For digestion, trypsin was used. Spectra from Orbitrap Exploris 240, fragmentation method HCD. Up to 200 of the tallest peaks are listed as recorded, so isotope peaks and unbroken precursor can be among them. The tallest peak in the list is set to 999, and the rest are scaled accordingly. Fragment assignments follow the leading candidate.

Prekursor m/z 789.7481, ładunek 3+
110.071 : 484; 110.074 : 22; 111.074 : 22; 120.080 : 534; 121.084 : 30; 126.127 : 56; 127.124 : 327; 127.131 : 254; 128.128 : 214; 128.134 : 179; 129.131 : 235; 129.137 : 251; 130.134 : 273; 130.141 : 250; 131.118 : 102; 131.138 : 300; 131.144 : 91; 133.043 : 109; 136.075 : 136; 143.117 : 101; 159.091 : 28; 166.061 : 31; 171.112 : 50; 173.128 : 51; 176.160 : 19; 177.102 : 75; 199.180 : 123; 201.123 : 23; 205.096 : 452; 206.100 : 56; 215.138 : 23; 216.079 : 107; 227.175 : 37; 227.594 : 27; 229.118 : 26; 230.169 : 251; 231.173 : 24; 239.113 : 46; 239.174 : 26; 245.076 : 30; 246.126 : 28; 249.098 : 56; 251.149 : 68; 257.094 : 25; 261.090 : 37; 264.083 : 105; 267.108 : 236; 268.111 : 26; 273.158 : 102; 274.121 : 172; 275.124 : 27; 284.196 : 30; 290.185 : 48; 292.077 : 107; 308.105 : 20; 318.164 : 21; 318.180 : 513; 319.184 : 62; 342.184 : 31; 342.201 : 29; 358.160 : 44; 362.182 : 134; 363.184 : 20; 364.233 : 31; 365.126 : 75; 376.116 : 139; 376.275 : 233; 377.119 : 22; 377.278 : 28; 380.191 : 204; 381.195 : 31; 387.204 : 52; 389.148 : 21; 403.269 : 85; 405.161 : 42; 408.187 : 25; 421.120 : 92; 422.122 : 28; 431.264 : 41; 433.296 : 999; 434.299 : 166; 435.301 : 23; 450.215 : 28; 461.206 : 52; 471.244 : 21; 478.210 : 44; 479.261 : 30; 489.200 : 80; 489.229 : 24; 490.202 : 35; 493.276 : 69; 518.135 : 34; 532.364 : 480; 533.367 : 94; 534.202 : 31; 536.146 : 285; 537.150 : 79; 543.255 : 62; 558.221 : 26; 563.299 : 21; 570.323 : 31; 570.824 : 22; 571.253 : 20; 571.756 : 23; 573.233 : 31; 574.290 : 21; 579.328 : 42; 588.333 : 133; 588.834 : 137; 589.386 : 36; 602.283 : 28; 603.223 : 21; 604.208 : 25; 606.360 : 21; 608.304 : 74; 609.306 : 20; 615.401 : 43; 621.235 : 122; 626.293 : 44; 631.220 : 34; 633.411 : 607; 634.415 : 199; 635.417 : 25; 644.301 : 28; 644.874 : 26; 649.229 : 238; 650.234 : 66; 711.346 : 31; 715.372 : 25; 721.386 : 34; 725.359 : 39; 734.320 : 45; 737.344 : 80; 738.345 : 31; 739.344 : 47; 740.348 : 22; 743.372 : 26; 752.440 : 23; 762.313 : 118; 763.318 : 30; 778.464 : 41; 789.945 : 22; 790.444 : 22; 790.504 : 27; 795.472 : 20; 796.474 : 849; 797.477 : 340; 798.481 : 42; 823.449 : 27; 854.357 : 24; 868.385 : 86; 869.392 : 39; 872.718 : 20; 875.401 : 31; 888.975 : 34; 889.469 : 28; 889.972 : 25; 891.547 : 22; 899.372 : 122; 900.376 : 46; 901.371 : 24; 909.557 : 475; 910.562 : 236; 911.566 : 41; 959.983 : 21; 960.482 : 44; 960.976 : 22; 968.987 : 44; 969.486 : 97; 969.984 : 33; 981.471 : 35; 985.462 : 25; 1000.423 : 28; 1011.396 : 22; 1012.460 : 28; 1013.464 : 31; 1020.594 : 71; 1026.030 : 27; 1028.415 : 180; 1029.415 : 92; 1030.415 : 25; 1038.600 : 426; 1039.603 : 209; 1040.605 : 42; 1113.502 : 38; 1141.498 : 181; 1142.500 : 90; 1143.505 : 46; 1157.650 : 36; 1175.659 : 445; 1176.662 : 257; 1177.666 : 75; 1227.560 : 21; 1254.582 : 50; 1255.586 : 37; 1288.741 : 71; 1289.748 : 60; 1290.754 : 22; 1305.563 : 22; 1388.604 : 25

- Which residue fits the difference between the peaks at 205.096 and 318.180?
  A gap of 113.084 fits leucine or isoleucine (L/I), residue mass 113.084.

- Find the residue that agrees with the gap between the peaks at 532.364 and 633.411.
  The gap comes to 101.047. The residue that fits is threonine (T), residue mass 101.048.

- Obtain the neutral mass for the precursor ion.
  Applying (m/z − 1.00728) × 3 yields 2366.222 Da.

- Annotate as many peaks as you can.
  110.071 -> imm. H, 111.074 -> imm. H 13C, 120.080 -> imm. F, 121.084 -> imm. F 13C, 126.127 -> tag reporter, 127.124 -> tag reporter, 127.131 -> tag reporter, 128.128 -> tag reporter, 128.134 -> tag reporter, 129.131 -> tag reporter, 129.137 -> tag reporter, 130.134 -> tag reporter, 130.141 -> tag reporter, 131.138 -> tag reporter, 131.144 -> tag reporter, 133.043 -> imm. C(cam), 136.075 -> imm. Y, 143.117 -> internal-GI-CO, 171.112 -> internal-GI, 173.128 -> internal-TV-CO, 177.102 -> a_2, 199.180 -> internal-II-CO, 201.123 -> internal-TV, 205.096 -> b_2, 206.100 -> b_2 13C, 227.175 -> internal-II, 229.118 -> internal-DL, 230.169 -> intact tag, 231.173 -> intact tag 13C, 239.113 -> internal-HE-CO, 245.076 -> internal-ED, 246.126 -> internal-IC[+57.0215]-CO, 249.098 -> internal-HE-H2O, 251.149 -> internal-IH, 261.090 -> internal-ME, 264.083 -> internal-C[+57.0215]M-CO, 267.108 -> internal-HE, 268.111 -> internal-HE 13C, 274.121 -> internal-IC[+57.0215], 275.124 -> internal-IC[+57.0215] 13C, 284.196 -> internal-GII, 290.185 -> a_3, 292.077 -> internal-C[+57.0215]M, 318.180 -> b_3, 319.184 -> b_3 13C, 342.201 -> internal-DLI, 358.160 -> internal-EDL, 362.182 -> internal-IHE-H2O, 363.184 -> internal-IHE-H2O 13C, 364.233 -> internal-LIH, 376.116 -> internal-MED, 376.275 -> y_1, 377.119 -> internal-MED 13C, 377.278 -> y_1 13C, 380.191 -> internal-IHE, 381.195 -> internal-IHE 13C, 387.204 -> internal-IIC[+57.0215], 403.269 -> a_4, 405.161 -> internal-IC[+57.0215]M, 421.120 -> internal-C[+57.0215]ME, 422.122 -> internal-C[+57.0215]ME 13C, 431.264 -> b_4, 433.296 -> y_2, 434.299 -> y_2 13C, 435.301 -> y_2 13C2, 471.244 -> internal-EDLI, 479.261 -> internal-DLIH, 489.200 -> internal-MEDL, 490.202 -> internal-MEDL 13C, 493.276 -> internal-LIHE, 532.364 -> y_3, 533.367 -> y_3 13C, 534.202 -> internal-IC[+57.0215]ME, 536.146 -> internal-C[+57.0215]MED, 537.150 -> internal-C[+57.0215]MED 13C, 543.255 -> internal-HEIY, 579.328 -> y_8-H2O++, 588.333 -> y_8++, 588.834 -> y_8++ 13C, 615.401 -> y_4-H2O, 633.411 -> y_4, 634.415 -> y_4 13C, 635.417 -> y_4 13C2, 644.874 -> y_9++, 778.464 -> y_5-H2O, 796.474 -> y_5, 797.477 -> y_5 13C, 798.481 -> y_5 13C2, 823.449 -> y_12++, 888.975 -> y_13++, 889.469 -> y_13++ 13C, 889.972 -> y_13++ 13C2, 891.547 -> y_6-H2O, 909.557 -> y_6, 910.562 -> y_6 13C, 911.566 -> y_6 13C2, 959.983 -> y_14-H2O++, 960.482 -> y_14-H2O++ 13C, 960.976 -> y_14-H2O++ 13C2, 968.987 -> y_14++, 969.486 -> y_14++ 13C, 969.984 -> y_14++ 13C2, 1020.594 -> y_7-H2O, 1038.600 -> y_7, 1039.603 -> y_7 13C, 1040.605 -> y_7 13C2, 1157.650 -> y_8-H2O, 1175.659 -> y_8, 1176.662 -> y_8 13C, 1177.666 -> y_8 13C2, 1288.741 -> y_9, 1289.748 -> y_9 13C, 1290.754 -> y_9 13C2

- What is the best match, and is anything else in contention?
  FGIIC[+57.0215]MEDLIHEIYTVGK[+229.1629]
Confidence in the match: 99%

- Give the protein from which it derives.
  Large ribosomal subunit protein uL30 (Rpl7, P14148), residues 204 to 221.

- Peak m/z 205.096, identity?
  The annotation at m/z 205.096 is b_2, which stands for the first 2 residues (FG), charge 1+.

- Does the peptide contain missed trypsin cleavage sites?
  The peptide contains none.

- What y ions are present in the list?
  y1, y2, y3, y4, y5, y6, y7, y8, y9, y12, y13 and y14.